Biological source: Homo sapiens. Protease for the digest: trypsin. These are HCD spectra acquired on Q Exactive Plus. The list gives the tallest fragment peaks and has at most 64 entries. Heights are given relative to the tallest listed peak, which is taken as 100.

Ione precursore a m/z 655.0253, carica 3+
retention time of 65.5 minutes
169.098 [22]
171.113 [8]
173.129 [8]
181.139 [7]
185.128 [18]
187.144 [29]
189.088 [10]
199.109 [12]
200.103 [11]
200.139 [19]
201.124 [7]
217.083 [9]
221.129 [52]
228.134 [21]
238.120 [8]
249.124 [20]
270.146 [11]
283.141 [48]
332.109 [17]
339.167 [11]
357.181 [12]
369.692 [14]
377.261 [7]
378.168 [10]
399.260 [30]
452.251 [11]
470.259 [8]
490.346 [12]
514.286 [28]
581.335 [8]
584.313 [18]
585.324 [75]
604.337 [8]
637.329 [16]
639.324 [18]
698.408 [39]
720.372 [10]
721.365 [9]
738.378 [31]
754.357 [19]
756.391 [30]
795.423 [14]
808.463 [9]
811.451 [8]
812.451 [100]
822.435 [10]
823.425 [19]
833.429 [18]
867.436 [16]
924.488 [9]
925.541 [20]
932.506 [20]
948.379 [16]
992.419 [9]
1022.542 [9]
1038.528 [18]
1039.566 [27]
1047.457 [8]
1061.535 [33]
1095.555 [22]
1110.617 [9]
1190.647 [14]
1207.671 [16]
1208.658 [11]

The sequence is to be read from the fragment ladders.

Precursor m/z 655.0253, charge 3+, neutral mass 1962.054 Da.

The y series goes from the C-terminus, and its starting value is water plus a proton (19.018):
y1 185.128: +166.110 = R(+10.01)
y3 399.260: +214.132 = a gap that could be L/I + T
y4 514.286: +115.026 = D
y5 585.324: +71.038 = A
y6 698.408: +113.084 = L/I
y7 812.451: +114.043 = N
y8 925.541: +113.090 = L/I
y9 1039.566: +114.025 = N
y10 1110.617: +71.051 = A
y11 1207.671: +97.054 = P
What remains between the final y ion and the whole peptide (MH+)? 755.39 = residues not identified by this step

Series: b; read from: N-terminus; start: a proton (1.007):
b2 199.109: +198.102 = a gap that could be P + T
b3 270.146: +71.037 = A
b4 357.181: +87.035 = S
b5 470.259: +113.078 = L/I
b6 584.313: +114.054 = N
b8 756.391: +172.078 = a gap that could be A + T
b10 924.488: +168.097 = a gap that could be A + P
b11 1038.528: +114.040 = N

What the steps support is [198.102]ASLN[172.078]PANLNLAD[214.132]R[Label:13C(6)15N(4)]; they leave the rest open. L = Leu or Ile.

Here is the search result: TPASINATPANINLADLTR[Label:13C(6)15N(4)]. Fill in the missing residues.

- TP: calculated 198.100, observed 198.102
- AT: calculated 172.085, observed 172.078
- LT: calculated 214.132, observed 214.132
Whole peptide: calculated 1962.041 Da, measured 1962.054.

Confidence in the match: 99%
What each peak is: 812.451 (y7+); 585.324 (y5+); 283.141 (internal PAN); 698.408 (y6+); 738.378 (b8-H2O+); 756.391 (b8+); 399.260 (y3+); 514.286 (y4+); 1039.566 (y9+); 169.098 (internal PA); 228.134 (internal IN); 925.541 (y8+); 200.139 (internal IN-CO); 584.313 (b6+); 1038.528 (b11+); 185.128 (y1+); 1207.671 (y11+); 637.329 (b7-H2O+); 1190.647 (y11-NH3+); 795.423 (y7-NH3+); 199.109 (b2+); 357.181 (b4+); 452.251 (b5-H2O+); 270.146 (b3+); 339.167 (b4-H2O+); 924.488 (b10+); 1110.617 (y10+); 1022.542 (y9-NH3+); 173.129 (internal SI-CO); 604.337 (y11++); 470.259 (b5+); 171.113 (a2+); 201.124 (internal SI)